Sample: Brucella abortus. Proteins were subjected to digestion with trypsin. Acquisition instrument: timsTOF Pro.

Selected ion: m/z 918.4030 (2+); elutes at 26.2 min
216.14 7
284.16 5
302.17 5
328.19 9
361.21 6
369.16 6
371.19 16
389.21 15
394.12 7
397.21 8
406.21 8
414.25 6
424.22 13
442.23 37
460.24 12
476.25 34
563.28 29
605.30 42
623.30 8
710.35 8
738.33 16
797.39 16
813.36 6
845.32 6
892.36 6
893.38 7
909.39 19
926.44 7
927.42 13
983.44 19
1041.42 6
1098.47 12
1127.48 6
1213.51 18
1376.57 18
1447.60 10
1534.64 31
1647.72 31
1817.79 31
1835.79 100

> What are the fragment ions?
1835.79 = precursor, 605.30 = b6-H2O, 442.23 = b5-H2O, 476.25 = y5, 1647.72 = y16, 1534.64 = y15, 563.28 = y6, 983.44 = y10, 909.39 = precursor-H2O²⁺, 1376.57 = y13, 1213.51 = y12, 371.19 = b4-H2O, 738.33 = b7, 797.39 = y8, 389.21 = b4, 1098.47 = y11, 460.24 = b5, 1447.60 = y14, 623.30 = b6, 710.35 = y7, 216.14 = y2-H2O, 926.44 = y9, 892.36 = b9-H2O, 284.16 = b3-H2O, 302.17 = b3

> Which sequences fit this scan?
TSLSAYDDGESFSAGNSK
Confidence in the match: 99%

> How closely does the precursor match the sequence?
By calculation the m/z is 918.4001, which means an error of +3.1 ppm.

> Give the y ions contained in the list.
y5, y6, y7, y8, y9, y10, y11, y12, y13, y14, y15 and y16.